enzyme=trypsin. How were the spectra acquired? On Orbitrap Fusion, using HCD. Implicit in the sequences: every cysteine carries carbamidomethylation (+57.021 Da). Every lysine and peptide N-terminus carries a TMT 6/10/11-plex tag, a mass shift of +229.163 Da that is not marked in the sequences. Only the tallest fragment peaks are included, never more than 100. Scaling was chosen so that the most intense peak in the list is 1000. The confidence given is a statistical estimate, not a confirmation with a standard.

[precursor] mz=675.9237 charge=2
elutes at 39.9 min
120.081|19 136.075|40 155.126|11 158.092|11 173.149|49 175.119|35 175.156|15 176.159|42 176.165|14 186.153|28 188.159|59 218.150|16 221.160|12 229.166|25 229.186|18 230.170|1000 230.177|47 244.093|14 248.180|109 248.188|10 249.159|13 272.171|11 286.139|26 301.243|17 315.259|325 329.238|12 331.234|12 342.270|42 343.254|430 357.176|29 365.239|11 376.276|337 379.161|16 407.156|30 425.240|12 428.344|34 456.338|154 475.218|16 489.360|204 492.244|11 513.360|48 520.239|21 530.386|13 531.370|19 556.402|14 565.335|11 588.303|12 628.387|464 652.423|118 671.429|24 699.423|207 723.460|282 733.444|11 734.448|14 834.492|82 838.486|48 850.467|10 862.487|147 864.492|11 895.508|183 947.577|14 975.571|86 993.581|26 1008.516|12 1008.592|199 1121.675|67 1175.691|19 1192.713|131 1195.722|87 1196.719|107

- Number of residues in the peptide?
  The peptide has 8 residues.

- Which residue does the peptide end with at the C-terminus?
  Residue: lysine (K).

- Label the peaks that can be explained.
  376.276 = y1 | 489.360 = y2 | 652.423 = y3 | 723.460 = y4 | 838.486 = y5 | 895.508 = y6 | 1008.592 = y7 | 343.254 = b1 | 456.338 = b2 | 513.360 = b3 | 628.387 = b4 | 699.423 = b5 | 862.487 = b6 | 975.571 = b7 | 315.259 = a1 | 428.344 = a2 | 671.429 = a5 | 834.492 = a6 | 947.577 = a7 | 244.093 = internal-GDA | 286.139 = internal-IGD | 357.176 = internal-IGDA | 407.156 = internal-GDAY | 136.075 = imm. Y | 230.170 = whole tag

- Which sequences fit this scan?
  {"IIGDAYLK": 0.99}

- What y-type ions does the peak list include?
  y1, y2, y3, y4, y5, y6 and y7.

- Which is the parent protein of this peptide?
  Inositol polyphosphate-5-phosphatase F (Inpp5f, A0A8I5ZLP4), residues 395 to 402 (not unique: other genes encoding it, 1).

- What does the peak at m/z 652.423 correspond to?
  Assignment for m/z 652.423: y3, i.e. the last 3 residues (YLK), charge 1+.

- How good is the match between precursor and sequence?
  The calculated m/z equals 675.9235; accordingly, the error equals +0.3 ppm.